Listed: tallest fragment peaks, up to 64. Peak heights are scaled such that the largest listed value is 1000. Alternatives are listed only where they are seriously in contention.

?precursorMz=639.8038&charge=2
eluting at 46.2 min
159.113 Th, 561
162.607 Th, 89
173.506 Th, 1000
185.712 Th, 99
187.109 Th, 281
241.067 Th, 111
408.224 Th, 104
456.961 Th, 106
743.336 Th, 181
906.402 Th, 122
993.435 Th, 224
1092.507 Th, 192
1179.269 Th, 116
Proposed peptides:
* SVVSYGDYFNK - 99%
Molecular formula: C59H83N13O19; Source protein: Uncharacterized protein (MEDL_37425, A0A8S3SWZ3); Cleavage: one end was not made by the enzyme; Stretches of unproven order: S1-V2, G6-Y8, F9-K11
Explained peaks:
159.113 Th, 561 a2
162.607 Th, 89 ?
173.506 Th, 1000 ?
185.712 Th, 99 ?
187.109 Th, 281 b2
241.067 Th, 111 ?
408.224 Th, 104 y3
456.961 Th, 106 ?
743.336 Th, 181 y6
906.402 Th, 122 y7
993.435 Th, 224 y8
1092.507 Th, 192 y9
1179.269 Th, 116 ?

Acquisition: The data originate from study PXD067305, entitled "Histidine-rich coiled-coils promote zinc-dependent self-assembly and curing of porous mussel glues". The analysed material came from Mytilus edulis. Peptides were produced with trypsin as the protease. Measured on Orbitrap Fusion.